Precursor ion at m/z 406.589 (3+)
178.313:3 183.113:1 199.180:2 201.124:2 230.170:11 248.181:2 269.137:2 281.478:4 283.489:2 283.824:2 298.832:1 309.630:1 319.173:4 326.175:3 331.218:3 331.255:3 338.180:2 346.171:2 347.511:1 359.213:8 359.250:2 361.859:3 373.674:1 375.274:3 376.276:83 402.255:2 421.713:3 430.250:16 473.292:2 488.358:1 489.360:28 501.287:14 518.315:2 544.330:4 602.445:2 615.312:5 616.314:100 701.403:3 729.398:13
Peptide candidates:
* [TMT6plex]-EAADLIK[TMT6plex] | almost certain, 99%
PTMs: a TMT 6/10/11-plex tag on the N-terminus and a TMT 6/10/11-plex tag on K7 | Chemical formula: C49[13C]8H98N10[15N]2O16 | Monoisotopic mass: 1216.7433 Da | Matched intensity: 83% | Order not fixed by the main ion series: none
Explained peaks:
cleaved tag	230.170
a1	331.218
b1	359.213
y1-NH3	359.250
y1	376.276
a2	402.255
b2	430.250
a3	473.292
y2	489.360
b3	501.287
y3	602.445
b4	616.314
a5	701.403
b5	729.398

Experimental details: The biological source of the sample is Arabidopsis thaliana. Experimental condition: strain: Col-4; material: seedlings; genotype: wild type; medium: half-strength Murashige and Skoog, 1% sucrose, agar; fraction: 5. Digested with trypsin. MS instrument: Orbitrap Fusion Lumos | fragmentation: HCD.